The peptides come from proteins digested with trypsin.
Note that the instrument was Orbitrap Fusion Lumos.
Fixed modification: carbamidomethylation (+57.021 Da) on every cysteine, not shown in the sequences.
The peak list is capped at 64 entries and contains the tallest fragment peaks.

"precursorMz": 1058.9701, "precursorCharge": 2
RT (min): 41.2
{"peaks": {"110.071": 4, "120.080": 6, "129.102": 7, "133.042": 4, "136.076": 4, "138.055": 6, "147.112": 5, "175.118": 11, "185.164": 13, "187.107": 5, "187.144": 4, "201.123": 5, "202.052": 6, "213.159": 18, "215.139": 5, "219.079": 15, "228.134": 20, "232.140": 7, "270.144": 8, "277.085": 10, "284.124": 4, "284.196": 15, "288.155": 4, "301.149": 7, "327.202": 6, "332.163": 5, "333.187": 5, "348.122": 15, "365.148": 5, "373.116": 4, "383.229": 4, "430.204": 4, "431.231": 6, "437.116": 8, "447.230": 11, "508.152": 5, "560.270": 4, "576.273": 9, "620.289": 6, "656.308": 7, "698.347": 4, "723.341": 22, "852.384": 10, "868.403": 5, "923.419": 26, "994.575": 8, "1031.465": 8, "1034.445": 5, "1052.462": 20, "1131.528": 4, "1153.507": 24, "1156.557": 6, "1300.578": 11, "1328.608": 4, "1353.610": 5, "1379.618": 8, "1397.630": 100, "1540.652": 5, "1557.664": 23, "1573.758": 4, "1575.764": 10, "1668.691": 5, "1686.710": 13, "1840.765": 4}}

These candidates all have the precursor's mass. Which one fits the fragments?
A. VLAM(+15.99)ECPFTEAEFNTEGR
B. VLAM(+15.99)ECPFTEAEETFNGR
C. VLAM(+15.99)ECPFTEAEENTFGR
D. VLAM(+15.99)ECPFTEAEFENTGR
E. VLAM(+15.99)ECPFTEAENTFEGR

It's D: VLAM(+15.99)ECPFTEAEFENTGR. Count the b and y ions that match: 16 for A, 15 for B, 15 for C, 18 for D and 15 for E.

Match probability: 0.99
Peak assignments: [(175.118, "y1"), (232.140, "y2"), (333.187, "y3"), (447.230, "y4"), (576.273, "y5"), (723.341, "y6"), (852.384, "y7"), (923.419, "y8"), (1052.462, "y9"), (1153.507, "y10"), (1300.578, "y11"), (1397.630, "y12"), (1557.664, "y13"), (1686.710, "y14"), (213.159, "b2"), (284.196, "b3"), (431.231, "b4"), (560.270, "b5"), (430.204, "y4-NH3"), (1034.445, "y9-H2O"), (1379.618, "y12-H2O"), (1668.691, "y14-H2O"), (1840.765, "y16-CH4SO"), (656.308, "b6-CH4SO"), (185.164, "a2"), (219.079, "int(AM(+15.99))"), (277.085, "int(M(+15.99)E)"), (332.163, "int(LAM(+15.99))"), (348.122, "int(AM(+15.99)E)"), (437.116, "int(M(+15.99)EC)"), (508.152, "int(AM(+15.99)EC)"), (120.080, "F immonium"), (133.042, "C(cam) immonium")]